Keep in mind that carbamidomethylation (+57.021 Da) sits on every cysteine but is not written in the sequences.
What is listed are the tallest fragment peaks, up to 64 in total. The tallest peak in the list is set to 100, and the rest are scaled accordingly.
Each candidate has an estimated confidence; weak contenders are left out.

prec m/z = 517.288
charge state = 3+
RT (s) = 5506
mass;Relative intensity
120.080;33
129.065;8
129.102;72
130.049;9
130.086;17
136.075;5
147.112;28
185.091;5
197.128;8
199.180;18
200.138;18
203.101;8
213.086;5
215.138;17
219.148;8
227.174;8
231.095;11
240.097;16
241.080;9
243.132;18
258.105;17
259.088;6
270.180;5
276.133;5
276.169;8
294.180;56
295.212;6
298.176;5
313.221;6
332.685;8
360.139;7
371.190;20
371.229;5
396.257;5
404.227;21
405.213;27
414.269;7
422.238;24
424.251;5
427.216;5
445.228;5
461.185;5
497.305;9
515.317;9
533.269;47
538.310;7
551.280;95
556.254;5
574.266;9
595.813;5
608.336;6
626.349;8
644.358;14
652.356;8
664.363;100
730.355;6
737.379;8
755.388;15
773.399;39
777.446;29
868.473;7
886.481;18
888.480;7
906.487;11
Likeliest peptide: AKLTTEELIEQFK
Match confidence: secure
Modifications: none; Formula: C70H116N16O23; Theoretical neutral mass: 1548.8399 Da; Matched intensity: 88%; Cleavages seen: 11 of 12; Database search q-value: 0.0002; Precursor neutral mass: 1548.842 Da
Labelled peaks: y1 +K (147.112); y2 +F (294.180); y3 +Q (422.238); y4 +E (551.280); y5 +I (664.363); y5++ (332.685); y6 +L (777.446); y7 +E (906.487); b2 +AK (200.138); b3 +L (313.221); b4 +T (414.269); b5 +T (515.317); b6 +E (644.358); b7 +E (773.399); b8 +L (886.481); y1-H2O (129.102); y1-NH3 (130.086); y2-H2O (276.169); y3-H2O (404.227); y3-NH3 (405.213); y4-H2O (533.269); y7-H2O (888.480); b3-H2O (295.212); b4-H2O (396.257); b5-H2O (497.305); b6-H2O (626.349); b7-H2O (755.388); b8-H2O (868.473); TT-H2O internal (185.091); LT-H2O internal (197.128); LI-CO internal (199.180); TT internal (203.101); TE-H2O internal (213.086); LT internal (215.138); LI internal (227.174); TE internal (231.095); EQ-H2O internal (240.097); EL internal (243.132); EQ internal (258.105); QF internal (276.133); TEE internal (360.139); IEQ internal (371.190); LTTE internal (445.228); TTEE internal (461.185); imm F (120.080)

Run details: Enzyme: trypsin. Fragmentation by HCD; spectra measured on Q Exactive Plus.